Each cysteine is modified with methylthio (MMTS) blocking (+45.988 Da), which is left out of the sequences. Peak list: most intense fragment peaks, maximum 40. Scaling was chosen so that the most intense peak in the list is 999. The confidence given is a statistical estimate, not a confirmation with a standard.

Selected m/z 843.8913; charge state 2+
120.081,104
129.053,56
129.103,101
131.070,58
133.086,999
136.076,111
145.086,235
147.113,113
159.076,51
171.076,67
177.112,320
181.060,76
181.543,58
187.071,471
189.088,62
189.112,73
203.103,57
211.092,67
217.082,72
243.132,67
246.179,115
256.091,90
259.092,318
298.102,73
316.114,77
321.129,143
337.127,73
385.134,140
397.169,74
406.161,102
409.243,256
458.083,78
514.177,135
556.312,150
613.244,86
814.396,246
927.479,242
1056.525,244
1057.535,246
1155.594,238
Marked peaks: 120.08 = F immonium, 129.10 = y1-18, 136.08 = Y immonium, 147.11 = y1, 189.09 = a2, 217.08 = b2, 246.18 = y2, 256.09 = b3-18, 298.10 = int(GEE-18), 316.11 = int(GEE), 385.13 = b4-18, 406.16 = int(EEF), 409.24 = y3, 514.18 = b5-18, 556.31 = y4, 613.24 = b6-18, 814.40 = y6, 927.48 = y7, 1056.53 = y8, 1057.54 = y8+i, 1155.59 = y9
Best candidate: ESGEEVEIEEFYVK (very strong, 99%)
Elemental formula: C75H111N15O29
Precursor mass error: +0.5 ppm
Explained intensity: 47%
Bond coverage: 9 of 13
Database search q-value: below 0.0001
From protein: Chromodomain-helicase-DNA-binding protein 7 (CHD7, Q9P2D1)
Protein positions: 816-829
Organism: Homo sapiens
Order not shown by the fragments: E1-S2, G3-E5

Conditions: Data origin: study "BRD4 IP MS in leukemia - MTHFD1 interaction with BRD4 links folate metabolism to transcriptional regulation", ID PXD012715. The biological material was derived from Homo sapiens. Sample conditions: material: nuclear extract of leukemia cells; extract: BRD4 immunopurification, on-bead digest. Proteolytic enzyme: trypsin. Setup: Q Exactive, HCD.